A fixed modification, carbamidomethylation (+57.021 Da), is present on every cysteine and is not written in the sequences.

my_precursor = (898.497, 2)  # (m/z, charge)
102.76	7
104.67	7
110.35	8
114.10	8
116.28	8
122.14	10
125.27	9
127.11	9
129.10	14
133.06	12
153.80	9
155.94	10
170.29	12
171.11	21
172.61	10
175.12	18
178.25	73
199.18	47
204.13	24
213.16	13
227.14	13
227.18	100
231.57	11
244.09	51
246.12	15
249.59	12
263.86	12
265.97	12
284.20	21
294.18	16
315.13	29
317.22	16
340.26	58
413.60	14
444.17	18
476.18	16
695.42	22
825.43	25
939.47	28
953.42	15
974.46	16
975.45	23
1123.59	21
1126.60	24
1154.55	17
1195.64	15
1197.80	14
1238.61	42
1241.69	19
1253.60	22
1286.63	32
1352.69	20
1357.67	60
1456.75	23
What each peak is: 204.13 y2 | 317.22 y3 | 695.42 y7 | 1126.60 y11 | 1286.63 y12 | 1357.67 y13 | 1456.75 y14 | 227.18 b2 | 340.26 b3 | 129.10 y1-H2O | 199.18 a2 | 284.20 internal-IVA
Suggested sequence: IIIVACGTSWHAGLIGK, 99%
Mods: only the fixed ones
Matched intensity: 37%
From protein: Glutamine--fructose-6-phosphate aminotransferase [isomerizing] (glmS, A0A1P8JKJ2)
Location: 302-318
Protein's organism: Prevotella intermedia
Stretches of unproven order: G7-W10, H11-L14, G16-K17

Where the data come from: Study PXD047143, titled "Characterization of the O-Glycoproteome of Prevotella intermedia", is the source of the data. Material from Prevotella intermedia ATCC 25611 = DSM 20706 was analysed. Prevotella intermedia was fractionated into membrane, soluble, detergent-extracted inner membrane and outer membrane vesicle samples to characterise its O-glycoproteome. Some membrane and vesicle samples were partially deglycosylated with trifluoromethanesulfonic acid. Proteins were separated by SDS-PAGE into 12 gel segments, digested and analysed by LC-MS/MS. The sample: strain: ATCC 25611. Cleaved with trypsin. The mass spectrometer was Orbitrap Fusion Lumos.